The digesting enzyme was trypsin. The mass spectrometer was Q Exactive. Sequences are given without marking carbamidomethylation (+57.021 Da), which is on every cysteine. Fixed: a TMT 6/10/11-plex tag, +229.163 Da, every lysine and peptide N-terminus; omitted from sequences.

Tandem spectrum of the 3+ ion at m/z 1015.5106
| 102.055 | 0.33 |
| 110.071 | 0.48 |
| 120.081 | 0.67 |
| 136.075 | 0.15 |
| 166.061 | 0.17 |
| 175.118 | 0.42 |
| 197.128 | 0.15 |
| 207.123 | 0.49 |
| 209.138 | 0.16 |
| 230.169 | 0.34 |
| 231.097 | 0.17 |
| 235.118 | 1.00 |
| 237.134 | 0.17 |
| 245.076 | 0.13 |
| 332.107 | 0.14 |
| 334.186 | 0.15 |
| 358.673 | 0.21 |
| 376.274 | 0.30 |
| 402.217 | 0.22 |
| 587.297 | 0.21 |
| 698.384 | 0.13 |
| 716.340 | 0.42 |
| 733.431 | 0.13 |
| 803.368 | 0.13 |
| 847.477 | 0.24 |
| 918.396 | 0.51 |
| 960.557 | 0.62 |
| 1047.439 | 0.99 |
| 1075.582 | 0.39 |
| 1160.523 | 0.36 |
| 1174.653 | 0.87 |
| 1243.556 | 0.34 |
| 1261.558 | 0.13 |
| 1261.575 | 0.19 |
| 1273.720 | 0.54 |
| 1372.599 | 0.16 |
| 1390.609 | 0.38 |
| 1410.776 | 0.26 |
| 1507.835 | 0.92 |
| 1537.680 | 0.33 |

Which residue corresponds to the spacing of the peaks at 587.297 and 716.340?
Gap of 129.043 observed, consistent with residue mass 129.043 for glutamate (E).

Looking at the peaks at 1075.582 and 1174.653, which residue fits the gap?
The distance between the peaks is 99.071, which fits the residue mass of valine (V), 99.068.

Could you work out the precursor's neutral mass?
3043.510 Da, where the mass equals 3 times (m/z − 1.00728).

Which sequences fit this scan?
GDNAESDEITEFPHVVDLNAFLNIR
Confidence: 99%

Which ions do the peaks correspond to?
235.12: int(PH), 1047.44: b8, 1507.84: y13, 1174.65: y10, 120.08: immonium F, 960.56: y8, 1273.72: y11, 918.40: b7, 207.12: int(PH-CO), 110.07: immonium H, 716.34: b5, 175.12: y1, 1075.58: y9, 1390.61: b11, 1160.52: b9, 1243.56: b10-H2O, 230.17: tag ion, 102.06: immonium E, 1537.68: b12, 1410.78: y12, 847.48: y7, 402.22: b2, 587.30: b4, 1261.58: b10, 231.10: int(TE), 237.13: int(HV), 1372.60: b11-H2O, 209.14: int(HV-CO), 334.19: int(PHV), 332.11: int(ESD), 733.43: y6, 245.08: int(DE), 803.37: b6

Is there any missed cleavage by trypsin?
No missed sites.

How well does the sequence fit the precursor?
We calculate m/z 1015.5103, so the error is +0.3 ppm.

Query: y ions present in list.
y1, y6, y7, y8, y9, y10, y11, y12 and y13.